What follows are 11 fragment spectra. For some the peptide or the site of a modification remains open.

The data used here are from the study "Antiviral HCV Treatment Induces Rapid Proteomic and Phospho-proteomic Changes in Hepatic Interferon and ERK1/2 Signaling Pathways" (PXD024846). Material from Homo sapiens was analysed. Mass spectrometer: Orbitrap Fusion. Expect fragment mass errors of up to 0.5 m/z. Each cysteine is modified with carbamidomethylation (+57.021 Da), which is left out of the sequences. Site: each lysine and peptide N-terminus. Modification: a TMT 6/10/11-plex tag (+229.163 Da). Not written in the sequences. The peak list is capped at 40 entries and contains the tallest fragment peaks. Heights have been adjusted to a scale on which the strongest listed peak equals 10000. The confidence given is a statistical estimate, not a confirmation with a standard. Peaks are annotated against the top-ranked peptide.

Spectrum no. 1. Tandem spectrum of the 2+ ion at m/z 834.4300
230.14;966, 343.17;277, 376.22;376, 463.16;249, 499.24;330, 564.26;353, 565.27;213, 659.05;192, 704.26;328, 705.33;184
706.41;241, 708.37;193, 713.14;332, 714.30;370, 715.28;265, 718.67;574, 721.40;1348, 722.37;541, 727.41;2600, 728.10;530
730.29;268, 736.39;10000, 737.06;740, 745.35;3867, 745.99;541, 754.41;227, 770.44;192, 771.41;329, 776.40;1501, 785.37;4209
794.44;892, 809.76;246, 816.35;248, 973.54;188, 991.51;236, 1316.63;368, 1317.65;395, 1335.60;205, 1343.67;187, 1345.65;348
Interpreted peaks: nothing assigned
Ranked matches: unassigned

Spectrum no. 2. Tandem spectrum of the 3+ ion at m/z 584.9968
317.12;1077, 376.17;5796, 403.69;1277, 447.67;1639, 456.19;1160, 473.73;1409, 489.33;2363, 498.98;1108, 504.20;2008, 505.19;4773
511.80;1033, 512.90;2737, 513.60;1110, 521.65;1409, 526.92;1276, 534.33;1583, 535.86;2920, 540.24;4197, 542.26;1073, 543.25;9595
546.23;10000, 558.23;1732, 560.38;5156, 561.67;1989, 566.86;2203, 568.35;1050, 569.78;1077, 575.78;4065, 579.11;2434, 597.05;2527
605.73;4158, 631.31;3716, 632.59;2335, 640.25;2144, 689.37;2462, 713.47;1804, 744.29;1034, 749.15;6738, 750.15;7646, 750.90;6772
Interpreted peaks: 376.17 -> y1+, 560.38 -> y3+, 505.19 -> b6++, 631.31 -> y4+, 512.90 -> b7-H3PO4++, 689.37 -> b10++, 489.33 -> y2+, 561.67 -> b7++, 456.19 -> b6-H3PO4++, 744.29 -> y5+
Ranked matches:
1) AQS(ph)REQLAALK (very strong, 99%)
Monoisotopic mass: 1751.9701 Da
Intensity explained: 26%
Protein's organism: Homo sapiens

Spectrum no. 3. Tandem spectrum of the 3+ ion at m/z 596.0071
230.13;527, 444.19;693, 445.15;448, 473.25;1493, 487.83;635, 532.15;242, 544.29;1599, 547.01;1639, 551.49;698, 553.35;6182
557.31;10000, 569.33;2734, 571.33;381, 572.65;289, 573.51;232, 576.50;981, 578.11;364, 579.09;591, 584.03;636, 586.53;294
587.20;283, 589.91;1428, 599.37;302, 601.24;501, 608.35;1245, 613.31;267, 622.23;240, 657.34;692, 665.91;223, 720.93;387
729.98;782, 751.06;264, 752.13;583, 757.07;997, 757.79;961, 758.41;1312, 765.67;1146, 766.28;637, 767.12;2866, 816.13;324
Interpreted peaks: 544.29 -> y6++, 473.25 -> y2+, 608.35 -> b8-H3PO4++, 487.83 -> y5++, 579.09 -> y7-H3PO4++, 601.24 -> b4-H3PO4+, 532.15 -> b3+
Ranked matches:
1) SQSS(ph)LSGKPK (strong, 85%)
2) SQS(ph)SLSGKPK (very weak, 5%)
Same sequence; the site is what is uncertain.
Monoisotopic mass: 1785.0006 Da
Intensity explained: 14%
Protein's organism: Homo sapiens

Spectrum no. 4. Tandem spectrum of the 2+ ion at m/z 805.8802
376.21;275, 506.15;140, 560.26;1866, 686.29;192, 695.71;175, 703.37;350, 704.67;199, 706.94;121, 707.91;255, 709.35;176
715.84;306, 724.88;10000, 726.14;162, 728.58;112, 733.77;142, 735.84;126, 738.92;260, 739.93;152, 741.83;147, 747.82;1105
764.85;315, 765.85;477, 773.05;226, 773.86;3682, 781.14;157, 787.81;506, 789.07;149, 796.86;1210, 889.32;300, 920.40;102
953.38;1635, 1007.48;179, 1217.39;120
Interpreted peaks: 560.26 -> y3+, 953.38 -> b7-H3PO4+, 796.86 -> precursor-H2O++, 376.21 -> y1+, 1007.48 -> y8-H3PO4+
Ranked matches:
1) M(ox)ESSFGS(ph)PSK (moderate, 70%)
2) M(ox)ES(ph)SFGSPSK (very weak, 15%)
3) M(ox)ESS(ph)FGSPSK (very weak, 15%)
Same sequence; the site is what is uncertain.
Protein's organism: Homo sapiens

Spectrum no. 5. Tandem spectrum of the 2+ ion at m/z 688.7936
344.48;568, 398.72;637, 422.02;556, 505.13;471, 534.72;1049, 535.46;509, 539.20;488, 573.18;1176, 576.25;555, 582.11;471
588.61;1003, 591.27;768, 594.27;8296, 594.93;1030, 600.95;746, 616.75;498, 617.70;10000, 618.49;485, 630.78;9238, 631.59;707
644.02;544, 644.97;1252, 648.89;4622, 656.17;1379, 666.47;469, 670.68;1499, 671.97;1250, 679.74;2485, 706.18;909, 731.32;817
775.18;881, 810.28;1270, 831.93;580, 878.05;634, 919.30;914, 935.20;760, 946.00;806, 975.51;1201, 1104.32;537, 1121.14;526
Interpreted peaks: 679.74 -> precursor-H2O++, 573.18 -> b3-H2O+, 919.30 -> b7-H3PO4+, 775.18 -> y8-H3PO4+, 731.32 -> b5-H3PO4+, 591.27 -> b3+, 1104.32 -> b9-H3PO4+
Ranked matches:
1) NCSAS(ph)TSQGR (weak, 45%)
2) NCSASTS(ph)QGR (very weak, 25%)
3) NCSAST(ph)SQGR (very weak, 15%)
4) NCS(ph)ASTSQGR (very weak, 10%)
Same sequence; the site is what is uncertain.
Protein's organism: Homo sapiens

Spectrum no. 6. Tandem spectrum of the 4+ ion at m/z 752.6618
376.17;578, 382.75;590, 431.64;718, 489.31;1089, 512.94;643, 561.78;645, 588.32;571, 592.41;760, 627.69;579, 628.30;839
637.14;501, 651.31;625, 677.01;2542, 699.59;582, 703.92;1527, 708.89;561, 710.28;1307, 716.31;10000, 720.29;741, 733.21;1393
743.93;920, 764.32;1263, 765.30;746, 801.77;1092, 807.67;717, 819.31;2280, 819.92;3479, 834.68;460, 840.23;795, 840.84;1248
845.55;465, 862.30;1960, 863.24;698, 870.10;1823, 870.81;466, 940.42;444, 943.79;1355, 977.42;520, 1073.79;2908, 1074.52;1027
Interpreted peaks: 716.31 -> y15+++, 819.92 -> y11++, 1073.79 -> y15++, 862.30 -> b5+, 870.10 -> y12++, 943.79 -> y13++, 764.32 -> b5-H3PO4+, 840.84 -> b18+++, 489.31 -> y2+, 1074.52 -> b14++, 592.41 -> y9++, 765.30 -> b5-H3PO4+ iso1, 863.24 -> b5+ iso1, 561.78 -> b7++, 512.94 -> b7-H3PO4++, 651.31 -> b4-H3PO4+, 382.75 -> b5-H3PO4++, 376.17 -> y1+, 588.32 -> y3+, 637.14 -> b9-H3PO4++
Ranked matches:
1) SQS(ph)HLPYFTPKPPQDSAVIK (weak, 55%)
2) S(ph)QSHLPYFTPKPPQDSAVIK (weak, 40%)
Same sequence; the site is what is uncertain.
Protein's organism: Homo sapiens

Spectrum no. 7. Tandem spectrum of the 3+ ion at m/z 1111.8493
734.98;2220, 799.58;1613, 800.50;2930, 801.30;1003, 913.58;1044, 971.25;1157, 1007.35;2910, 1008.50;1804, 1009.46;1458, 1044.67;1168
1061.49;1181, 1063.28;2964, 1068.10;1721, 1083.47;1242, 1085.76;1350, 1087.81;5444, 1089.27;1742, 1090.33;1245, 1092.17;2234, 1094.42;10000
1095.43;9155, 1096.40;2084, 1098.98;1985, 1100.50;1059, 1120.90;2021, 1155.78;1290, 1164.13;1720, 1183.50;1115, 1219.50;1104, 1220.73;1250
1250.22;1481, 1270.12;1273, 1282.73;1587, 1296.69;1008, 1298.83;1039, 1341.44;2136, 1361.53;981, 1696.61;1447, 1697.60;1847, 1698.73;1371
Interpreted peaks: nothing assigned
Ranked matches: not identified

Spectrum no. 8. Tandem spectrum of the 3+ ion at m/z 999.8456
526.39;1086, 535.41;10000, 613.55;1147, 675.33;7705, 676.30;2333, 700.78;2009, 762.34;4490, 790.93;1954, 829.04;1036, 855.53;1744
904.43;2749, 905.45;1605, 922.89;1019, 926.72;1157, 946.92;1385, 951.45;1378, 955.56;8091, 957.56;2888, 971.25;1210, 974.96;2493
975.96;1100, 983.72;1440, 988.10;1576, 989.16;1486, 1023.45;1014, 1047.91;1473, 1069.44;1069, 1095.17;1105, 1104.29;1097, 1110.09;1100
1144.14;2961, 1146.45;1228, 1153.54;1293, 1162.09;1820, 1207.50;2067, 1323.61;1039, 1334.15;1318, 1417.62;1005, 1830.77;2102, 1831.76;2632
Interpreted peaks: nothing assigned
Ranked matches: not identified

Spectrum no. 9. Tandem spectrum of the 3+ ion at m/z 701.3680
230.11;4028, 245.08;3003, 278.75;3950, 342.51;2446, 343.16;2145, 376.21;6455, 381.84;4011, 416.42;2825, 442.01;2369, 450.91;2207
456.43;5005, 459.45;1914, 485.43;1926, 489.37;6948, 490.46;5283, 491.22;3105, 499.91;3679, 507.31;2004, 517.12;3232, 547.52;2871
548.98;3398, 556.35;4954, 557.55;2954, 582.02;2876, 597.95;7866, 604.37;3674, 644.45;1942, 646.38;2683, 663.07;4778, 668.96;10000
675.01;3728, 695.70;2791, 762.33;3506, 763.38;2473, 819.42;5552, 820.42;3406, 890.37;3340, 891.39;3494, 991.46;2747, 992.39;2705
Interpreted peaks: 668.96 -> precursor-H3PO4+++, 489.37 -> y2+, 376.21 -> y1+, 819.42 -> y6+, 456.43 -> b5++, 556.35 -> b7++ or b3-H3PO4+, 381.84 -> y5++, 278.75 -> b3-H3PO4++, 499.91 -> b6++, 604.37 -> y3+, 762.33 -> y5+, 820.42 -> y6+ iso1, 890.37 -> y7+, 695.70 -> precursor-H2O+++, 991.46 -> y8+, 342.51 -> b4-H3PO4++, 450.91 -> b6-H3PO4++, 507.31 -> b7-H3PO4++
Ranked matches:
1) RS(ph)TQESLTAGGTDLK (weak, 60%)
2) RST(ph)QESLTAGGTDLK (very weak, 30%)
3) RSTQES(ph)LTAGGTDLK (very weak, 10%)
Same sequence; the site is what is uncertain.
Protein's organism: Homo sapiens

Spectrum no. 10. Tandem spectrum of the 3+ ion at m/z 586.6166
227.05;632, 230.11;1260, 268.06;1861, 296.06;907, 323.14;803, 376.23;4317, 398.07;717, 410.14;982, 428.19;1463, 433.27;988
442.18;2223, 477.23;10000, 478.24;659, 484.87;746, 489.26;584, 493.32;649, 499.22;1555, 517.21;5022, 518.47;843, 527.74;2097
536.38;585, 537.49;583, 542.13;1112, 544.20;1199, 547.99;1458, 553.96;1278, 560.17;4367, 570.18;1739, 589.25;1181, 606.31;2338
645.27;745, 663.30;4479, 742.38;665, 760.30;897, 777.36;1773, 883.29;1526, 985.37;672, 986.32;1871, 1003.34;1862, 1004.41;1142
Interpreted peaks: 477.23 -> y2+, 517.21 -> b3+, 663.30 -> y4+, 376.23 -> y1+, 606.31 -> y3+, 442.18 -> b7-H3PO4++, 527.74 -> b9-H3PO4++, 777.36 -> y5+, 570.18 -> b4-H2O+, 499.22 -> b3-H2O+ or b8-H3PO4++, 883.29 -> b7-H3PO4+, 553.96 -> precursor-H3PO4+++, 589.25 -> y3-NH3+, 760.30 -> y5-NH3+, 645.27 -> y4-H2O+, 398.07 -> b2-H2O+, 478.24 -> y2+ iso1, 489.26 -> a3+
Ranked matches:
1) EGTAPS(ph)ENGETK (strong, 90%)
2) EGT(ph)APSENGETK (very weak, 5%)
Same sequence; the site is what is uncertain.
Monoisotopic mass: 1756.8286 Da
Intensity explained: 62%
Protein's organism: Homo sapiens

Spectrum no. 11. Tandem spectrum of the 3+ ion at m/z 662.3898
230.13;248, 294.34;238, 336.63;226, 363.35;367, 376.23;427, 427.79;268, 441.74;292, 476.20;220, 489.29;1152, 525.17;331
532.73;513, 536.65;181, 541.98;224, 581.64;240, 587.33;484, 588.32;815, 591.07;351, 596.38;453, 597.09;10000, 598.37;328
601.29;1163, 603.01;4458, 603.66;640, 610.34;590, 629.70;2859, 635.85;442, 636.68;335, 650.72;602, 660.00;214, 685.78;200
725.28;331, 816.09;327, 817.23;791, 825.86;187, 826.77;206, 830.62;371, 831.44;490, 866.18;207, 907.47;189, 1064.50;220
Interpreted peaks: 629.70 -> precursor-H3PO4+++, 489.29 -> y2+, 588.32 -> y3+, 587.33 -> b1+, 376.23 -> y1+, 363.35 -> y4++, 525.17 -> b5-H3PO4++, 725.28 -> y4+, 441.74 -> b4-H3PO4++, 581.64 -> b6-H3PO4++, 907.47 -> y6-H3PO4+
Ranked matches:
1) KIS(ph)LS(ph)LHVLK (very strong, 99%)
Monoisotopic mass: 1984.1496 Da
Intensity explained: 23%
Protein's organism: Homo sapiens